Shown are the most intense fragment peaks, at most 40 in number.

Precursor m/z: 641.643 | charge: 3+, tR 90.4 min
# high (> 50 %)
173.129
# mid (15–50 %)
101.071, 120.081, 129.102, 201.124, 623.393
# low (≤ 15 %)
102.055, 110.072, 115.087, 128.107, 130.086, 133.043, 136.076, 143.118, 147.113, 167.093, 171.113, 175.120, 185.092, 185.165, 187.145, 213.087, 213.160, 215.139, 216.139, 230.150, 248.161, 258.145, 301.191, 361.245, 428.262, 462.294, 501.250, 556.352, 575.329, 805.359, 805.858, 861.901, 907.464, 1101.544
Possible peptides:
1. TVIGC[+57.0215]SGFH[+57.0215]GDC[+57.0215]LTLTK (leaning)
Annotation: 147.113 (y1) | 248.161 (y2) | 361.245 (y3) | 462.294 (y4) | 907.464 (y8) | 1101.544 (y9) | 805.359 (y14++) | 861.901 (y15++) | 201.124 (b2) | 129.102 (y1-H2O) | 130.086 (y1-NH3) | 230.150 (y2-H2O) | 173.129 (a2) | 143.118 (IG-CO internal) | 171.113 (IG internal) | 185.165 (VI-CO internal) | 187.145 (LT-CO internal) | 213.160 (VI internal) | 215.139 (LT internal) | 110.072 (immonium H) | 120.081 (immonium F) | 133.043 (immonium C(cam)) | 805.858 (y14++ isotope)

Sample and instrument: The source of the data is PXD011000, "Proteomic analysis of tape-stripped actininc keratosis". Source species: Homo sapiens. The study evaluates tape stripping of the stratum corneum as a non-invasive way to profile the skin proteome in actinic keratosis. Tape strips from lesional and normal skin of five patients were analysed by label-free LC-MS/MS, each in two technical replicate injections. The sample: material: skin stratum corneum (tape strip); clinical group: actinic keratosis lesion. Proteins were proteolysed with trypsin. Recorded with HCD fragmentation (instrument: Q Exactive).